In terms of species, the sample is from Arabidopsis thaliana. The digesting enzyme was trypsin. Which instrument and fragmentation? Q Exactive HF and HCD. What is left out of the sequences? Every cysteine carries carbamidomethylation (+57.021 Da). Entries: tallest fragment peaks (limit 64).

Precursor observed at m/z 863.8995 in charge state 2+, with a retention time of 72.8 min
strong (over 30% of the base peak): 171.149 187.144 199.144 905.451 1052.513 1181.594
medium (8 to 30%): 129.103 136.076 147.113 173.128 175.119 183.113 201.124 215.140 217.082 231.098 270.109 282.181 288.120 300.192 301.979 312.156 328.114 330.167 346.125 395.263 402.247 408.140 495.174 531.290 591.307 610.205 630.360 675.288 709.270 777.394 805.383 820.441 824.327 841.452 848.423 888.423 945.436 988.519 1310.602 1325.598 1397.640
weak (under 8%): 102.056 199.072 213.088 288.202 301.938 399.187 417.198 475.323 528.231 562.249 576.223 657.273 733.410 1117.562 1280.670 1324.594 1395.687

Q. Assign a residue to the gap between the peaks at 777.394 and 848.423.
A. Peak-to-peak difference 71.029; matches alanine (A), residue mass 71.037.

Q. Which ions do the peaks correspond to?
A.
| m/z | ion |
|---|---|
| 102.056 | Imm-E |
| 173.128 | a2 |
| 175.119 | y1 |
| 183.113 | b2-H2O |
| 201.124 | b2 |
| 288.202 | y2 |
| 312.156 | b3-H2O |
| 328.114 | internal ESE-H2O |
| 330.167 | b3 |
| 346.125 | internal ESE |
| 399.187 | b4-H2O |
| 402.247 | y3 |
| 417.198 | b4 |
| 528.231 | b5-H2O |
| 531.290 | y4 |
| 630.360 | y5 |
| 657.273 | b6-H2O |
| 675.288 | b6 |
| 777.394 | y6 |
| 841.452 | y8-CH4SO |
| 848.423 | y7 |
| 888.423 | y8-NH3 |
| 905.451 | y8 |
| 988.519 | y9-CH4SO |
| 1052.513 | y9 |
| 1117.562 | y10-CH4SO |
| 1310.602 | y11 |
| 1397.640 | y12 |

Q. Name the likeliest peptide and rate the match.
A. VTESEEFGAM(ox)VENLR (confidence 99%)

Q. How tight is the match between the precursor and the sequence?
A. Calc. m/z 863.9013, error -2.0 ppm.

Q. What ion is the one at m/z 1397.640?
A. That peak, m/z 1397.640, is y12: the last 12 residues (SEEFGAMVENLR), charge 1+.

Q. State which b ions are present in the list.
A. b2, b3, b4 and b6.